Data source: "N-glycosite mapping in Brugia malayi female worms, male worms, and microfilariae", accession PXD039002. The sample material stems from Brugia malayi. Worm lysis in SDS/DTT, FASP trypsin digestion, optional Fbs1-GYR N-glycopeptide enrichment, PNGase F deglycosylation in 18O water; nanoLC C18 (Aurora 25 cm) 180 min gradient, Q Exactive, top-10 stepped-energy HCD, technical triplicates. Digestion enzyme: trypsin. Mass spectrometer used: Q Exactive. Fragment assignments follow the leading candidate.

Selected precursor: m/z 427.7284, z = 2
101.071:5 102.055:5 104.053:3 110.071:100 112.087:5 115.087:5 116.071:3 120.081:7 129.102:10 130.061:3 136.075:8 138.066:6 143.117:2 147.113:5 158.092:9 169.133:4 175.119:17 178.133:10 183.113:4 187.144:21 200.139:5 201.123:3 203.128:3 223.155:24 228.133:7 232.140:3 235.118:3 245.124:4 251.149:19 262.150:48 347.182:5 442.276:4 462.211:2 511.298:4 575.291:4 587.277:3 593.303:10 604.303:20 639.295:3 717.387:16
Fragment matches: 175.119 y1 +R, 262.150 y2 +S, 604.303 y5 +NLD, 717.387 y6 +L, 251.149 b2 +HL, 593.303 b5 +NLD, 158.092 y1-NH3, 245.124 y2-NH3, 587.277 y5-NH3, 347.182 b3-H2O, 575.291 b5-H2O, 223.155 a2, 200.139 internal LN-CO, 228.133 internal LN, 110.071 Imm-H, 112.087 Imm-R-NH3
Putative peptide: HLNLDSR, firm
Mods: none
Calculated mass: 853.4406 Da
Precursor mass error: +1.9 ppm
Intensity explained: 70%
Backbone bonds with an ion: 4 of 6
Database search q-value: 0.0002
Neutral mass: 853.442 Da
Stretches of unproven order: N3-D5